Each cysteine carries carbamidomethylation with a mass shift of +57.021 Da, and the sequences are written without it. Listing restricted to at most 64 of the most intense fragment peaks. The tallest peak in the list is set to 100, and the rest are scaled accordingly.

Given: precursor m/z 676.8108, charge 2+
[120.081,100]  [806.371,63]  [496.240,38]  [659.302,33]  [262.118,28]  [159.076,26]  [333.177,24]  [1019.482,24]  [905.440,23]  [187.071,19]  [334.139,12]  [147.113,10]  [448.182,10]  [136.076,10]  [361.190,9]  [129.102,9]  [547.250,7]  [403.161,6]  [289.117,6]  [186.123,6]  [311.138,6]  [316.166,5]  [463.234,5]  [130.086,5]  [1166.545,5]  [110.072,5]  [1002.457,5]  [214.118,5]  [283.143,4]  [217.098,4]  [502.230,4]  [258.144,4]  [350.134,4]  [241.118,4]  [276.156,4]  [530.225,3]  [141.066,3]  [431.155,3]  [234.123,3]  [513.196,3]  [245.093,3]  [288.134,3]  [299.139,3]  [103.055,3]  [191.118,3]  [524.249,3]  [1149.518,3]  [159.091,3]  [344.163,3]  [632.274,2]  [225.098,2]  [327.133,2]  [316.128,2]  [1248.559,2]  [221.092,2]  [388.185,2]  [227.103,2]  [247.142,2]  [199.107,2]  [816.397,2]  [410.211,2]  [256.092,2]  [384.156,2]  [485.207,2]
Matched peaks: 120.08 F immonium | 129.10 y1-H2O | 130.09 y1-NH3 | 136.08 Y immonium | 147.11 y1 | 159.08 a2 | 186.12 internal NV-CO | 187.07 b2 | 214.12 internal NV | 221.09 internal YG | 234.12 internal FN-CO | 247.14 internal VF | 258.14 y2-H2O | 262.12 internal FN | 276.16 y2 | 283.14 internal FY-CO | 299.14 internal YY-CO | 311.14 internal FY | 316.13 b3-H2O | 327.13 internal YY | 333.18 y3 | 334.14 b3 | 350.13 internal YGE | 361.19 internal FNV | 384.16 internal YYG | 431.16 b4-NH3 | 448.18 b4 | 496.24 y4 | 513.20 internal YYGE | 524.25 internal NVFY | 530.23 b5-NH3 | 547.25 b5 | 659.30 y5 | 806.37 y6 | 905.44 y7 | 1002.46 y8-NH3 | 1019.48 y8 | 1149.52 y9-NH3 | 1166.55 y9
First choice: DAFNVFYYGEK
ID confidence: almost certain, 99%
Close rivals: none in contention
Molecular formula: C65H85N13O19; Calculated mass: 1351.6085 Da; Precursor error: -1.0 ppm; Share of listed intensity explained: 86%; Bonds covered: 9 of 10; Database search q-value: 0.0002; From protein: DKNYY family protein (PBR_1896, D8DUZ0); Protein's organism: Segatella baroniae; Neutral mass: 1351.607 Da; Stretches of unproven order: D1-A2

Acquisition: Sample organism: Segatella baroniae B14. Sample details: strain: B14; material: cells; medium: M2-B. Proteins were cut into peptides with trypsin. Run on Q Exactive HF, fragmented with HCD.